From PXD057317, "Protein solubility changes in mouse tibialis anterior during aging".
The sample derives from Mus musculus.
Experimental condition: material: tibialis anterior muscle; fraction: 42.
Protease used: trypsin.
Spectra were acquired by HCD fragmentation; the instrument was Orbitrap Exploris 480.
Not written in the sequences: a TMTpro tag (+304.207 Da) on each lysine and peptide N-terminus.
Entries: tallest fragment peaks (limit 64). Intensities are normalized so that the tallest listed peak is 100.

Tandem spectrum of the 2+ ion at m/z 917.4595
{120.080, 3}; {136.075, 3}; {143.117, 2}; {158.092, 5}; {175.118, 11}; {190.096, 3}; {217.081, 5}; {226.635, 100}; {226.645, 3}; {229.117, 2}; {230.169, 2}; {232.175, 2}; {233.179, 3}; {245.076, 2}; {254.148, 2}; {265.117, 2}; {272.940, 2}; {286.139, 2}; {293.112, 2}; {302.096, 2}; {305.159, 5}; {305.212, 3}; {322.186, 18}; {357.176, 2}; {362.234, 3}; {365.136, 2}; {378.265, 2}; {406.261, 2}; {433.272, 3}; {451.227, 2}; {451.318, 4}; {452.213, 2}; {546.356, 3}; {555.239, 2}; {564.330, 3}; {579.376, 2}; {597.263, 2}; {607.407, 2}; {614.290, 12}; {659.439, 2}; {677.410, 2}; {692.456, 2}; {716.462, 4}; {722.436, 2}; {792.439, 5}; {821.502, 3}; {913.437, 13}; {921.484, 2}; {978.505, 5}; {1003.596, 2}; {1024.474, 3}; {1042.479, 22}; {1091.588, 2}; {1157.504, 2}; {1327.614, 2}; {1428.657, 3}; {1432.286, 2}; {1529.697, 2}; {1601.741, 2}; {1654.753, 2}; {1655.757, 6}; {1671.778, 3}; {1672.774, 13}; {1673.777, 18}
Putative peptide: TTGLDEGLEYEFR [99%]
Formula: C75[13C]7H125N17[15N]2O28; Calculated monoisotopic mass: 1832.9117 Da; Precursor mass error: -4.0 ppm; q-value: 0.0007; Protein match: Titin (Ttn, A2ASS6); Position in protein: 26355-26367; Taxon: Mus musculus; Precursor neutral mass: 1832.904 Da; Stretches of unproven order: none
Annotation: {"Imm-F": 120.080, "Imm-Y": 136.075, "y1-NH3": 158.092, "y1": 175.118, "GLD internal": 286.139, "DEG internal": 302.096, "y2-NH3": 305.159, "tag ion": 305.212, "y2": 322.186, "a1": 378.265, "b1": 406.261, "y3": 451.227, "b3": 564.330, "y4-NH3": 597.263, "y4": 614.290, "b4": 677.410, "b5": 792.439, "y7": 913.437, "b6": 921.484, "b7": 978.505, "y8-H2O": 1024.474, "y8": 1042.479, "b8": 1091.588, "y9": 1157.504, "y11": 1327.614, "y12": 1428.657}